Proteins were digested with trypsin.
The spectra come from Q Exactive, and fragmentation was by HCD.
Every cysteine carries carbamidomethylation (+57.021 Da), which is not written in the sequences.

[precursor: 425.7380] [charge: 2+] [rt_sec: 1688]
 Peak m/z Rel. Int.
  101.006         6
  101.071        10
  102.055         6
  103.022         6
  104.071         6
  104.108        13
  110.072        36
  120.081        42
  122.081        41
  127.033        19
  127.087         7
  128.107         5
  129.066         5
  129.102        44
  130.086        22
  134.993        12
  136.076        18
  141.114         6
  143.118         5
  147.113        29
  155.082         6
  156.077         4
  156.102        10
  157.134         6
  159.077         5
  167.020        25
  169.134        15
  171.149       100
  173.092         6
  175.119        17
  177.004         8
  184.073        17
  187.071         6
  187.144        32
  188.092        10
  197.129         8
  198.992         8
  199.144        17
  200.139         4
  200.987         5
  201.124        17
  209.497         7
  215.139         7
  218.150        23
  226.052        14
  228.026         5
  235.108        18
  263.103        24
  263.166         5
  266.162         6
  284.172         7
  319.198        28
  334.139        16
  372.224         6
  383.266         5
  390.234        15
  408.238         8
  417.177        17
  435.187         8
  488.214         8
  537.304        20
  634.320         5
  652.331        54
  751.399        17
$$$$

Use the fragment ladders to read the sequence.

The precursor ion (m/z 425.7380, charge 2+) has a neutral mass of 849.461 Da.

From a start of water plus a proton (19.018), the y ions read from the C-terminal end:
y1 147.113: +128.095 = K
y2 218.150: +71.037 = A
y3 319.198: +101.048 = T
y4 390.234: +71.036 = A
y5 537.304: +147.070 = F
y6 652.331: +115.027 = D
y7 751.399: +99.068 = V
Step from the last y ion to MH+: 99.07 = V

The matching peptide is VVDFATAK; 849.460 Da is its calculated mass.

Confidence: almost certain, 99%
Ions assigned:
| m/z | ion |
|---|---|
| 120.081 | Imm-F |
| 129.102 | y1-H2O |
| 130.086 | y1-NH3 |
| 147.113 | y1 |
| 171.149 | a2 |
| 199.144 | b2 |
| 200.139 | y2-H2O |
| 201.124 | y2-NH3 |
| 218.150 | y2 |
| 319.198 | y3 |
| 334.139 | int. DFA |
| 372.224 | y4-H2O |
| 390.234 | y4 |
| 435.187 | int. DFAT |
| 537.304 | y5 |
| 634.320 | y6-H2O |
| 652.331 | y6 |
| 751.399 | y7 |